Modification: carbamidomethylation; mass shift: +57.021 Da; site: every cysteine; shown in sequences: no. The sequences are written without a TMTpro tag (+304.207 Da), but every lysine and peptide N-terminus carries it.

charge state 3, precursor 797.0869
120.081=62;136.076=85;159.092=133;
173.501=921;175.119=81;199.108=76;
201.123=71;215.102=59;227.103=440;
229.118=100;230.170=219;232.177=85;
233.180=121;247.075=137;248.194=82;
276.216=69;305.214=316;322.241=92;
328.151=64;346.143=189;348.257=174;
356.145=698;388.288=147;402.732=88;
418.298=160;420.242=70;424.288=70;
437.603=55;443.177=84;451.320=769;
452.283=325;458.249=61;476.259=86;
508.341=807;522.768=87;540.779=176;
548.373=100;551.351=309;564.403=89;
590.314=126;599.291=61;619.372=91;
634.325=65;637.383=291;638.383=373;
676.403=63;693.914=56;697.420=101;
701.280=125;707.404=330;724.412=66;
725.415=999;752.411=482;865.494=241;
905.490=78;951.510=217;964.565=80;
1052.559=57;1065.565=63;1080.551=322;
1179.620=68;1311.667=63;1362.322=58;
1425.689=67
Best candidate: FVSSPEEVMDVIDEGK - 99%
Molecular formula: C93[13C]14H171N19[15N]4O35S; Precursor error: +0.4 ppm; Matched intensity: 68%; Bonds covered: 13 of 15; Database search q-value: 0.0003; Source protein: Kinesin heavy chain isoform 5C (Kif5c, P56536); Location: 173-188; Protein's organism: Rattus norvegicus; Measured neutral mass: 2388.239 Da
Fragment matches: 120.08 [Imm-F]; 199.11 [internal PE-CO]; 201.12 [internal EV-CO]; 215.10 [internal DV]; 227.10 [internal PE]; 229.12 [internal EV]; 247.08 [internal MD]; 305.21 [intact tag]; 346.14 [internal VMD]; 356.15 [internal PEE]; 424.29 [a_1]; 443.18 [internal SPEE]; 451.32 [y_1]; 452.28 [b_1]; 508.34 [y_2]; 551.35 [b_2]; 619.37 [y_3-H2O]; 637.38 [y_3]; 638.38 [b_3]; 697.42 [a_4]; 701.28 [internal PEEVMD]; 707.40 [b_4-H2O]; 725.42 [b_4]; 752.41 [y_4]; 865.49 [y_5]; 951.51 [b_6]; 964.57 [y_6]; 1052.56 [a_7]; 1080.55 [b_7]; 1179.62 [b_8]; 1425.69 [b_10]

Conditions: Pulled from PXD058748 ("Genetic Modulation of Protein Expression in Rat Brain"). Organism(s): Rattus norvegicus. The sample: material: whole brain. Protein digestion was performed with trypsin. Mass spectrometer Orbitrap Fusion, fragmentation HCD.